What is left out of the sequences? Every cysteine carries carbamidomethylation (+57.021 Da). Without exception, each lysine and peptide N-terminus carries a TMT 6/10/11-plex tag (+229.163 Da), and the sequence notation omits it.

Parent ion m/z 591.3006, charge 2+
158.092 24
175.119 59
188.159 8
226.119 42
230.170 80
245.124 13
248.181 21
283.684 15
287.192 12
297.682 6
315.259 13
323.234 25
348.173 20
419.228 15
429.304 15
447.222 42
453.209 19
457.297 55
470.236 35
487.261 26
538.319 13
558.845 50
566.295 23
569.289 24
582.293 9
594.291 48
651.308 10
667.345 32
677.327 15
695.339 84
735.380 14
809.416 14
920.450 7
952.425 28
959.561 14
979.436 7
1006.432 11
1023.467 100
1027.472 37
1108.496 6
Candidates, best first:
#1 GCFTPQSR (very strong)
Theoretical neutral mass: 1180.5862 Da
Organism: Homo sapiens
Peptide ends: one end was not made by the enzyme
Order taken from the database: P5-Q6
Peaks accounted for: b4 = 695.34; tag ion = 230.17; y1 = 175.12; b3 = 594.29; b2 = 447.22; y4-NH3 = 470.24; a4 = 667.35; y4 = 487.26; y1-NH3 = 158.09; a3 = 566.30; b4-H2O = 677.33; a2 = 419.23; y6 = 735.38; y2-NH3 = 245.12; b1 = 287.19; p-H2O++ = 582.29; b6 = 920.45

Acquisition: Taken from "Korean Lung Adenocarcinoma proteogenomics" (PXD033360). Material from Homo sapiens was analysed. Proteins were digested with trypsin. These are HCD spectra acquired on Q Exactive.